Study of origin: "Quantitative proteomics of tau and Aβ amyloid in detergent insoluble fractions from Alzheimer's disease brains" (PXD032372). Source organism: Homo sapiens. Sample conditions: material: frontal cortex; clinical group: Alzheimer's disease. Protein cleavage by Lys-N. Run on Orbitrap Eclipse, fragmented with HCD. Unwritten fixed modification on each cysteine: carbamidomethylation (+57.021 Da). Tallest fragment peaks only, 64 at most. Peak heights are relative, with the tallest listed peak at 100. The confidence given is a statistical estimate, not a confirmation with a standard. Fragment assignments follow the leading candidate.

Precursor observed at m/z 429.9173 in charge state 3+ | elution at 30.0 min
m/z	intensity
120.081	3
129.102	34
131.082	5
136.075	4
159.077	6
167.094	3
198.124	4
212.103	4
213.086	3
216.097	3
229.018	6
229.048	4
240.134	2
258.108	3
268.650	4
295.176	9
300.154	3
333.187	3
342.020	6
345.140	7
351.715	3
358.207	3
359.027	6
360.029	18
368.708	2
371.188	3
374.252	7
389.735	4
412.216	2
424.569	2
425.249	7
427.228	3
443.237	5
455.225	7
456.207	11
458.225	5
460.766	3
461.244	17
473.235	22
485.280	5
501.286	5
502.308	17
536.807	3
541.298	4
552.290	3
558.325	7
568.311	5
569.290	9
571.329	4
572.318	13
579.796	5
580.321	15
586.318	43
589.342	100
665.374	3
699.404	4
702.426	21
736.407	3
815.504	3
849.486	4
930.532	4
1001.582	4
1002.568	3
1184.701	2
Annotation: 374.252 is y3; 502.308 is y4; 589.342 is y5; 295.176 is y5^2+; 702.426 is y6; 351.715 is y6^2+; 815.504 is y7; 930.532 is y8; 1001.582 is y9; 501.286 is y9^2+; 536.807 is y10^2+; 580.321 is y11^2+; 358.207 is b4; 473.235 is b5; 586.318 is b6; 699.404 is b7; 571.329 is b11^2+; 129.102 is y1-18; 485.280 is y4-17; 572.318 is y5-17; 198.124 is b2-18; 455.225 is b5-18; 456.207 is b5-17; 568.311 is b6-18; 569.290 is b6-17; 558.325 is a6; 131.082 is internal SA-28; 159.077 is internal SA; 216.097 is internal SQ; 258.108 is internal AAD; 300.154 is internal ADL; 345.140 is internal SAAD; 371.188 is internal AADL; 443.237 is internal SQAR
Call: KSAADLISQARK
Conf.: firm
PTMs: none | Formula: C54H98N18O18 | Precursor mass error: -0.4 ppm | Share of listed intensity explained: 74% | Bond coverage: 10 of 11 | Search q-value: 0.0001 | Source protein: Dihydropyrimidinase-related protein 3 (DPYSL3, Q14195) | Residues: 258-269 | Species: Homo sapiens | Residues the ladder does not order: A10-R11